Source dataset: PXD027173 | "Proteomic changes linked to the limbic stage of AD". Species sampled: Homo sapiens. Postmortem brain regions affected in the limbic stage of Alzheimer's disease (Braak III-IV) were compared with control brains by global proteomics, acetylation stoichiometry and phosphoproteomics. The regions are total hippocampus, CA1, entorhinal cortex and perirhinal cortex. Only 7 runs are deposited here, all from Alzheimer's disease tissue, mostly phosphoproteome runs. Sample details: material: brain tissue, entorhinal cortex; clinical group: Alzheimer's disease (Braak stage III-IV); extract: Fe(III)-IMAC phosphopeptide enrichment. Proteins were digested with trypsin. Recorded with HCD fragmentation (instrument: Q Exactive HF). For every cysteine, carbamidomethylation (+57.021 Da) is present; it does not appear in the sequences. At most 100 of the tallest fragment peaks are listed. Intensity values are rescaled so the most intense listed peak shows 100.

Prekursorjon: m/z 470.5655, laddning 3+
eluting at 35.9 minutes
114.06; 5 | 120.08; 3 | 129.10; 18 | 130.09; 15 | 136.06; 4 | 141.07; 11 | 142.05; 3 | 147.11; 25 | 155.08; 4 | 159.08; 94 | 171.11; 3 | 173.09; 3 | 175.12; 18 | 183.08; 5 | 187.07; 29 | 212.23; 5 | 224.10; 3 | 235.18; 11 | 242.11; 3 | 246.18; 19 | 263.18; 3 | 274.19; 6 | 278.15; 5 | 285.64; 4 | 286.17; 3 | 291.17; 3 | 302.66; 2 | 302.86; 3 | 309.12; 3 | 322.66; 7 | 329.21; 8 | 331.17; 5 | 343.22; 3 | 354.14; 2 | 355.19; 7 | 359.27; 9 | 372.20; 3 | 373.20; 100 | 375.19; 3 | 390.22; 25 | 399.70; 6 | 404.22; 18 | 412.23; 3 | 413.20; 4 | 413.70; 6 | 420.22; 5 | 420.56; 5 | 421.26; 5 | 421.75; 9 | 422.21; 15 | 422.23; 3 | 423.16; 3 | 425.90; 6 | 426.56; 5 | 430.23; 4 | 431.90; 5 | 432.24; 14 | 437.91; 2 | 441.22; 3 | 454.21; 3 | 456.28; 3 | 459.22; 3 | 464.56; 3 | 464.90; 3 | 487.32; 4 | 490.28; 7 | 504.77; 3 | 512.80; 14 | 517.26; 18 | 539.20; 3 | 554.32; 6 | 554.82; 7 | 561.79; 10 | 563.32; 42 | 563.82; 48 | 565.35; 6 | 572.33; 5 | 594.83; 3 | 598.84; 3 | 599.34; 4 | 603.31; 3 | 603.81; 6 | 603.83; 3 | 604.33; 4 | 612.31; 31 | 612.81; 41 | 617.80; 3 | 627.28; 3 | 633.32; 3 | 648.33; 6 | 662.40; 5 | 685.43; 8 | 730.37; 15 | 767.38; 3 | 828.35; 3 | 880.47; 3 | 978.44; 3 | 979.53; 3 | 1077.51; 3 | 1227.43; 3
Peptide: DATNRS(ph)PTQIVK
Confidence in the match: secure, 99%
Modifications: phosphorylation on S6
Molecular formula: C55H97N18O23P
Theoretical neutral mass: 1408.6712 Da
Error: +2.5 ppm
Intensity explained: 46%
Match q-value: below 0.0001
Source protein: Rho GTPase-activating protein 32 (ARHGAP32, A7KAX9)
Species: Homo sapiens
Order not shown by the fragments: D1-A2, R5-S6, P7-T8
Assignments: a(2) (159.08), y(10)-H3PO4++ isotope (563.82), y(10)-H3PO4++ (563.32), y(10)++ isotope (612.81), y(10)++ (612.31), b(2) (187.07), y(1) (147.11), y(2) (246.18), y(1)-H2O (129.10), y(1)-NH3 (130.09), y(9)-H3PO4++ (512.80), y(9)++ (561.79), y(3) (359.27), y(6) (685.43), y(4) (487.32), y(11)-H3PO4++ isotope (599.34), y(6)++ (343.22), internal TNRS(ph) (539.20), parent-H2O+++ isotope (464.90), parent-H2O+++ (464.56), y(10)-H2O++ (603.31), y(8)++ (504.77), b(6)-H3PO4 (627.28), y(11)-H3PO4++ (598.84), internal TNR (372.20), parent-H3PO4+++ (437.91)